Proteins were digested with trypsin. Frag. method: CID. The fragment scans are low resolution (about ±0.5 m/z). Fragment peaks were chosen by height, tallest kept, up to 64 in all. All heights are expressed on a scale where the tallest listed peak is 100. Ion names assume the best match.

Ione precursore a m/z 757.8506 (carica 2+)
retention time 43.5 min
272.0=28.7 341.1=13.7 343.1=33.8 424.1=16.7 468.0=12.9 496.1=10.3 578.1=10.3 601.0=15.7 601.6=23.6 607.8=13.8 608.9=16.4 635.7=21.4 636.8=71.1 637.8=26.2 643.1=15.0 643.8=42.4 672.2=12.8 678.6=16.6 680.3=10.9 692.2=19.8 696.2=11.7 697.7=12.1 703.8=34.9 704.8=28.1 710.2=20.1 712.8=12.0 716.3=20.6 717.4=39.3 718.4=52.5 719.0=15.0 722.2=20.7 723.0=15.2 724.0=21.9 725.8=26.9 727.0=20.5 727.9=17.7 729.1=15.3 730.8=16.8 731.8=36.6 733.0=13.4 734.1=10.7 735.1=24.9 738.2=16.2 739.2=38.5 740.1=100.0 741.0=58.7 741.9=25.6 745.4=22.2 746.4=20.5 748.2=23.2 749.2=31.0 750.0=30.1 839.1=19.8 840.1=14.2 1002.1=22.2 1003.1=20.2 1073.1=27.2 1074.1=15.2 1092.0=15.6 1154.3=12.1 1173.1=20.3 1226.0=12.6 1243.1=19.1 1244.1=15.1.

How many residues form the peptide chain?
It contains 13 residues.

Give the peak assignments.
y11^2 (636.8), y3 (343.1), y2 (272.0), y9 (1073.1), y8 (1002.1), y6 (692.2), y7 (839.1), b4-18 (424.1), y9 iso1 (1074.1), b10-18 (1154.3), b5-17 (496.1)

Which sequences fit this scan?
EIAQAYM(+15.99)DSFAPR
Conf.: near certain, 99%

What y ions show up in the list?
y2, y3, y6, y7, y8, y9 and y11.

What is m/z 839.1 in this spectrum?
The peak at m/z 839.1 comes from y7, that is, the last 7 residues (MDSFAPR), charge 1+.